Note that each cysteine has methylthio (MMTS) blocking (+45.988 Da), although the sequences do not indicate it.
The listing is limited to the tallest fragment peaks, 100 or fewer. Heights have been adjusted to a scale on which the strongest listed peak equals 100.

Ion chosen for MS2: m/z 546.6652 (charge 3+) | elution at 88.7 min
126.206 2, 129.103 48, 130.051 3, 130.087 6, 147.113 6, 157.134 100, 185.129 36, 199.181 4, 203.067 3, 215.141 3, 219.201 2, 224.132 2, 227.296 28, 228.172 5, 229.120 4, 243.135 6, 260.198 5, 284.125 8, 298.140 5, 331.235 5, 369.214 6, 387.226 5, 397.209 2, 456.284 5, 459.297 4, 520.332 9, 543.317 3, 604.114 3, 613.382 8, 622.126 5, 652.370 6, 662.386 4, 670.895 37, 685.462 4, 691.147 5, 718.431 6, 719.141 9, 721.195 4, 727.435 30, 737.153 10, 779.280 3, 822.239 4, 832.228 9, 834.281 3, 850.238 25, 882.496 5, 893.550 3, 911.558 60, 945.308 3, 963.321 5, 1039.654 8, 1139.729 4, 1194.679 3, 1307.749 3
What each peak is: y1 +K at 147.113; y2 +L at 260.198; y3 +A at 331.235; y4 +Q at 459.297; y6 +LL at 685.462; y8 +PE at 911.558; y8^2+ at 456.284; y9 +K at 1039.654; y9^2+ at 520.332; y11^2+ +SV at 613.382; y12^2+ +N[Deamidated] at 670.895; b2 +AI at 185.129; b7 at 727.435; b12 at 1307.749; y1-H2O at 129.103; y1-NH3 at 130.087; y8-H2O at 893.550; y12-NH3^2+ at 662.386; y13-H2O^2+ at 718.431; a2 at 157.134; internal N[Deamidated]S at 203.067; internal EL-CO at 215.141; internal VK at 228.172; internal LN[Deamidated] at 229.120; internal EL at 243.135; internal PELLQA at 652.370
Best match: AILN[Deamidated]SVKPELLQALK
P(correct): 99%
Modified residues: deamidation on N4 | Elemental formula: C75H132N18O22 | Calculated monoisotopic mass: 1636.9764 Da | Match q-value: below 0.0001 | Protein's organism: Arabidopsis thaliana | Measured neutral mass: 1636.974 Da | Order not fixed by the main ion series: A1-I2, S5-V6, P8-E9

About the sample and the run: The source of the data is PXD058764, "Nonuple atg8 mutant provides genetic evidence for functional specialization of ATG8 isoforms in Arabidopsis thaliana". Derived from Arabidopsis thaliana. The sample: strain: Col-0; material: seedlings, 7-day-old; extract: streptavidin pull-down of biotinylated proteins, on-bead trypsin digest. The digest was prepared with trypsin. Instrument: Orbitrap Exploris 480 (fragmentation by HCD).